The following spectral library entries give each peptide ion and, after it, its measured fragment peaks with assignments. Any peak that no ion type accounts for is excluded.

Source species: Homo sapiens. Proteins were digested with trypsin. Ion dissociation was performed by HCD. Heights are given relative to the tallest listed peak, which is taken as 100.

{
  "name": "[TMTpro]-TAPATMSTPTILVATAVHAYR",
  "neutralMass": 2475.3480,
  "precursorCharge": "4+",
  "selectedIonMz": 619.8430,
  "mz_values": [1101.618, 1100.617, 988.537, 987.534, 888.466, 817.429, 746.436, 728.426, 716.381, 645.393, 617.395, 546.277, 477.299, 449.305, 425.276, 421.171, 409.218, 406.263, 397.279, 312.191, 305.216, 294.180, 175.119, 136.075, 110.071],
  "intensity_values": [24, 19, 30, 26, 37, 17, 24, 21, 8, 32, 8, 12, 58, 5, 8, 20, 9, 15, 5, 16, 12, 12, 30, 100, 29],
  "ion": ["y10 iso1", "y10", "y9 iso1", "y9", "y8", "y7", "b5", "b5-H2O", "y6", "b4", "a4", "y4", "b2", "a2", "int. PTIL", "int. TMST", "y3", "b1", "int. ILVA", "int. PTI", "tag ion", "int. PTI-H2O", "y1", "Y immonium", "H immonium"]
}
Estimated confidence: confident, 99%

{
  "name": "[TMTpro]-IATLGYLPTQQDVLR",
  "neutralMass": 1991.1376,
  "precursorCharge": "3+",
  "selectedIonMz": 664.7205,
  "mz_values": [1289.686, 1232.659, 1069.598, 1036.635, 956.514, 939.496, 938.504, 923.553, 895.559, 859.461, 842.441, 841.452, 760.489, 758.414, 742.480, 741.388, 740.403, 703.468, 685.458, 675.473, 669.320, 630.356, 613.329, 590.384, 572.374, 570.250, 562.390, 502.298, 489.337, 485.270, 478.761, 473.199, 455.224, 418.300, 390.305, 387.271, 370.706, 343.162, 327.166, 309.156, 305.215, 288.203, 271.176, 230.113, 221.092, 199.108, 193.097, 181.097, 175.119, 171.113, 158.092, 136.075],
  "intensity_values": [2, 1, 5, 3, 100, 7, 9, 27, 17, 20, 1, 2, 90, 13, 2, 4, 2, 14, 4, 3, 2, 9, 2, 35, 13, 5, 2, 6, 14, 1, 9, 1, 2, 17, 5, 13, 1, 1, 2, 3, 3, 4, 2, 2, 1, 4, 5, 2, 14, 8, 1, 94],
  "ion": ["y11", "y10", "y9", "b7", "y8", "y8-NH3", "y8-H2O", "b6", "a6", "y7", "y7-NH3", "y7-H2O", "b5", "y6", "b5-H2O", "y6-NH3", "y6-H2O", "b4", "b4-H2O", "a4", "int. PTQQDV", "y5", "y5-NH3", "b3", "b3-H2O", "int. PTQQD", "a3", "y4", "b2", "y4-NH3", "y8++", "int. TQQD", "int. PTQQ", "b1", "a1", "y3", "y6-H2O++", "int. QDV", "int. PTQ", "int. PTQ-H2O", "tag ion", "y2", "y2-NH3", "int. TQ", "int. GY", "int. PT", "int. GY-CO", "int. PT-H2O", "y1", "int. LG", "y1-NH3", "Y immonium"]
}
Estimated confidence: confident, 99%

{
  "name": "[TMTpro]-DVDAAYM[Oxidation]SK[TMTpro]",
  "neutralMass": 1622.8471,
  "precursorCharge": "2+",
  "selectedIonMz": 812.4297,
  "mz_values": [1140.622, 1022.515, 990.518, 939.474, 926.528, 911.479, 855.489, 784.453, 780.431, 776.411, 748.418, 705.373, 677.381, 634.337, 621.390, 538.354, 519.312, 491.316, 460.252, 451.321, 420.242, 305.215, 136.075],
  "intensity_values": [11, 11, 7, 34, 26, 47, 15, 19, 100, 73, 13, 41, 7, 77, 38, 41, 14, 13, 6, 47, 59, 25, 7],
  "ion": ["y8-CH4SO", "b7-CH4SO", "y6", "b6", "y6-CH4SO", "a6", "y5-CH4SO", "y4-CH4SO", "parent-CH4SO++", "b5", "a5", "b4", "a4", "b3", "y3-CH4SO", "y2", "b2", "a2", "y5++", "y1", "b1", "tag ion", "Y immonium"]
}
Estimated confidence: confident, 99%

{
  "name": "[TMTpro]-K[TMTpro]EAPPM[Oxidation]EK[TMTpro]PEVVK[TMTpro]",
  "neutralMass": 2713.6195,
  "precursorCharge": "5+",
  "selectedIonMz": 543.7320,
  "mz_values": [937.595, 875.554, 866.562, 806.445, 778.498, 760.493, 718.952, 710.445, 709.386, 704.393, 689.396, 654.433, 649.457, 639.875, 614.034, 562.354, 550.390, 517.830, 471.189, 469.303, 460.298, 451.321, 438.282, 433.785, 429.275, 374.137, 369.263, 342.148, 326.171, 305.216, 227.103, 199.108],
  "intensity_values": [3, 17, 2, 2, 2, 2, 1, 1, 1, 2, 2, 3, 10, 6, 11, 5, 18, 8, 2, 100, 2, 29, 5, 22, 1, 2, 5, 1, 7, 23, 16, 7],
  "ion": ["b3", "y5", "b2", "int. PM[Oxidation]EK[TMTpro]", "y4", "y4-H2O", "y7++", "y7-NH3++", "int. M[Oxidation]EK[TMTpro]", "b7++", "b10+++", "y6++", "y3", "b6++", "b8+++", "int. EK[TMTpro]", "y2", "b4++", "int. PPM[Oxidation]E", "b3++", "b3-H2O++", "y1", "y5++", "b2++", "y5-H2O++", "int. PM[Oxidation]E", "b1++", "int. PPM[Oxidation]", "int. PEV", "tag ion", "int. PE", "int. PE-CO"]
}
Estimated confidence: confident, 99%